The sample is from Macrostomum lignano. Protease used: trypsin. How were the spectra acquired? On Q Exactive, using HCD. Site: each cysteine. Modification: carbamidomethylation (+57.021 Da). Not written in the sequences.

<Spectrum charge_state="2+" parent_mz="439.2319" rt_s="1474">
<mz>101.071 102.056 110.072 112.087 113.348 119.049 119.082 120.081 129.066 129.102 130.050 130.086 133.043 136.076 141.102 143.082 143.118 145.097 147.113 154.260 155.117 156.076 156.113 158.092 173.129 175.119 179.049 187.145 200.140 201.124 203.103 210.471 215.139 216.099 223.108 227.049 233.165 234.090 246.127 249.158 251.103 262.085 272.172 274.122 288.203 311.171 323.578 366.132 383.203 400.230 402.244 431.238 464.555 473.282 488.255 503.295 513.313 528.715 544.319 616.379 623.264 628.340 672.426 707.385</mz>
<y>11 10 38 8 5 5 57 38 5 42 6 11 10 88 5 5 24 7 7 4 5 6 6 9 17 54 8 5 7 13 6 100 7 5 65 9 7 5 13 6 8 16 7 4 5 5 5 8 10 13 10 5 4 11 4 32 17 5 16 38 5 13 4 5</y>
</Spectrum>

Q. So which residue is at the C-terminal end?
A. Residue: arginine (R).

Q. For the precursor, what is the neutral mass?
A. Subtract 1.00728 from the m/z and multiply the result by 2: 876.449 Da.

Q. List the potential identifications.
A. TCLTNIR
Estimated confidence: secure
Close rivals: -

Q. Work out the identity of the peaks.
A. immonium R-NH3 112.087 | immonium C(cam) 133.043 | y(1)-NH3 158.092 | y(1) 175.119 | a(2) 234.090 | b(2) 262.085 | y(2) 288.203 | y(3) 402.244 | y(4) 503.295 | y(5) 616.379
Likely also present: SYDLPQR (2+, m/z 439.72): b(2) 251.103 | b(3) 366.132 | y(3) 400.230 | y(4) 513.313 | y(5) 628.340